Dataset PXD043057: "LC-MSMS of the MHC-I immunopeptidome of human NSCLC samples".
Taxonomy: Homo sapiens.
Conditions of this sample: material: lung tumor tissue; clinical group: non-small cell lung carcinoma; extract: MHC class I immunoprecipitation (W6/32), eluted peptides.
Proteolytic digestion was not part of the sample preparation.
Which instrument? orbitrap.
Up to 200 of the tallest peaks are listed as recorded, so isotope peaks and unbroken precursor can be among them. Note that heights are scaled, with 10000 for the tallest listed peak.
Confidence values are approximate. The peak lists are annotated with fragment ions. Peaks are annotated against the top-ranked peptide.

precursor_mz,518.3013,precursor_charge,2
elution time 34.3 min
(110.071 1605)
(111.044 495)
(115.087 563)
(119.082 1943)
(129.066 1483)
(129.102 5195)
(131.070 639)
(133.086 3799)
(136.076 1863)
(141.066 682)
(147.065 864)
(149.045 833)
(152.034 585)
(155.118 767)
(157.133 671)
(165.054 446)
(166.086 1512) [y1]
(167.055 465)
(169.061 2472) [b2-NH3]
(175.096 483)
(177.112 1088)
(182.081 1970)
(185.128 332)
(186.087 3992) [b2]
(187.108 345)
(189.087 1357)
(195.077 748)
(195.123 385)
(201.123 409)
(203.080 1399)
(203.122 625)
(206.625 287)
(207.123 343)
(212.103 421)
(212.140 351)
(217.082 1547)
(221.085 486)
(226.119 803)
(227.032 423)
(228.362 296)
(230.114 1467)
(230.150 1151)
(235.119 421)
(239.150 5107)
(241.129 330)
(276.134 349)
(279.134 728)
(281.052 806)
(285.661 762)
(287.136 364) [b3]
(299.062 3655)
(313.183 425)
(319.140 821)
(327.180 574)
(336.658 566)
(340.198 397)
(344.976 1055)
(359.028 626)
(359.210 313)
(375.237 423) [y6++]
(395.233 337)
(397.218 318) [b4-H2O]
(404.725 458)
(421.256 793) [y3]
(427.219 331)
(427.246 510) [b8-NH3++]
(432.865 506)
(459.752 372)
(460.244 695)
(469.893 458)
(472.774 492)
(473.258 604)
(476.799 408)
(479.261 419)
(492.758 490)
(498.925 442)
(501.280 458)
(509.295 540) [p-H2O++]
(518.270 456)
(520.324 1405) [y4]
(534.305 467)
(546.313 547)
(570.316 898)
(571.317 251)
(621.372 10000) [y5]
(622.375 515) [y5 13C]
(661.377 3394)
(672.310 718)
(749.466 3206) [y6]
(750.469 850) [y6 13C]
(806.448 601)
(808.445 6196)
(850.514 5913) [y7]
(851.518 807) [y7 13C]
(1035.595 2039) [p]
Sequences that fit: {"GQTKTVRVF": 0.99}
Chemical formula: C46H78N14O13 | Explained intensity: 32% | Taxon: Homo sapiens | Stretches of unproven order: G1-Q2, R7-V8